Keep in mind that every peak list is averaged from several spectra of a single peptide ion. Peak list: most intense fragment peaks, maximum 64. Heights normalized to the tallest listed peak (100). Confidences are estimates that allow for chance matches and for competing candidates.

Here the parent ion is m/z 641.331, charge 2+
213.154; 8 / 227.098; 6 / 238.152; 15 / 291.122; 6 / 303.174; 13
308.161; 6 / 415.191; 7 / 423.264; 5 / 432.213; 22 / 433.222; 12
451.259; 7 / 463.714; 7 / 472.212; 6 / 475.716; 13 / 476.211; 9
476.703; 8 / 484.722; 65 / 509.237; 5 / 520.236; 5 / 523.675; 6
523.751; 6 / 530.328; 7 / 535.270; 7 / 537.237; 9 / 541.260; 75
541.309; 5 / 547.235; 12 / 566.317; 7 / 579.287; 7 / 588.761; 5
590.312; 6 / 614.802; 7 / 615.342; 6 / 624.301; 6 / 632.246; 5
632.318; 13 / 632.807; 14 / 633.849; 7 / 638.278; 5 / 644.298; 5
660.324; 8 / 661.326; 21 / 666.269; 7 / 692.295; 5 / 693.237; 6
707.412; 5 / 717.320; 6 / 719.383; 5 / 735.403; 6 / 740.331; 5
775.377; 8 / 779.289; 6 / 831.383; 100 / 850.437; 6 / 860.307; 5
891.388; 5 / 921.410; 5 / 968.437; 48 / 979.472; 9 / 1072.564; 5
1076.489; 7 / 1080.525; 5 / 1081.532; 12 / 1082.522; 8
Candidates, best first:
#1 SLLHGNLDEQR (99%)
PTMs: none; Chemical formula: C53H88N18O19; Backbone bonds with an ion: 7 of 10; Order not fixed by the main ion series: S1-L2, G5-N6, Q10-R11
Peak labels: 303.17 y2, 432.21 y3, 547.24 y4, 660.32 y5, 831.38 y7, 968.44 y8, 484.72 y8++, 1081.53 y9, 541.26 y9++, 451.26 b4, 735.40 b7, 850.44 b8, 979.47 b9, 415.19 y3-NH3, 475.72 y8-H2O++, 476.21 y8-NH3++, 423.26 a4, 707.41 a7, 632.32 precursor-H2O++, 632.81 precursor-NH3++, 308.16 LHG internal, 433.22 y3 M+1, 1082.52 y9 M+1

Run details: Sample origin: Zea mays. Fragment ions were generated by CID.